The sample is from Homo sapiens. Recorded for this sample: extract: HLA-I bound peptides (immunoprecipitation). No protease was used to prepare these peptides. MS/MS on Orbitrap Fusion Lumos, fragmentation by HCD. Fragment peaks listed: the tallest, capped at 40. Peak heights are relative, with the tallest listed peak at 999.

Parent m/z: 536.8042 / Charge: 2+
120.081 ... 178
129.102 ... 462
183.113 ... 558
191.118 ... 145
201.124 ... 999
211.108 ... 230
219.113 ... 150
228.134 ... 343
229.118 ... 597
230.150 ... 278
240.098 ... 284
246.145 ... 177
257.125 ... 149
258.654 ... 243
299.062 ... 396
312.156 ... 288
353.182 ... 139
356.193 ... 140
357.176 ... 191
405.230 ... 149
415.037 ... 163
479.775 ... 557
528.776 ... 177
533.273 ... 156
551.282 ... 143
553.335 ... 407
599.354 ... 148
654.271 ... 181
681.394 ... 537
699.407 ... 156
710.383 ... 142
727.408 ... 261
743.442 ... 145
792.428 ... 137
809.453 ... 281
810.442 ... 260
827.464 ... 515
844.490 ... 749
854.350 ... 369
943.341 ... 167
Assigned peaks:
m/z 246.145: y2 +QV
m/z 743.442: y6
m/z 844.490: y7 +T
m/z 229.118: b2 +EV
m/z 699.407: b6
m/z 827.464: b7 +Q
m/z 228.134: y2-H2O
m/z 356.193: y3-H2O
m/z 357.176: y3-NH3
m/z 211.108: b2-H2O
m/z 312.156: b3-H2O
m/z 553.335: b5-H2O
m/z 681.394: b6-H2O
m/z 809.453: b7-H2O
m/z 810.442: b7-NH3
m/z 405.230: b7-H2O^2
m/z 201.124: a2
m/z 230.150: internal TK
m/z 257.125: internal QQ
Sequence: EVTKLQQQV, 99%
Modified residues: none
Calculated monoisotopic mass: 1071.5924 Da
Precursor error: +1.3 ppm
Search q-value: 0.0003
Protein: F-box only protein 28 (FBXO28, Q9NVF7)
Residues: 260-268
Measured neutral mass: 1071.594 Da
Stretches of unproven order: E1-V2, K4-Q6, Q8-V9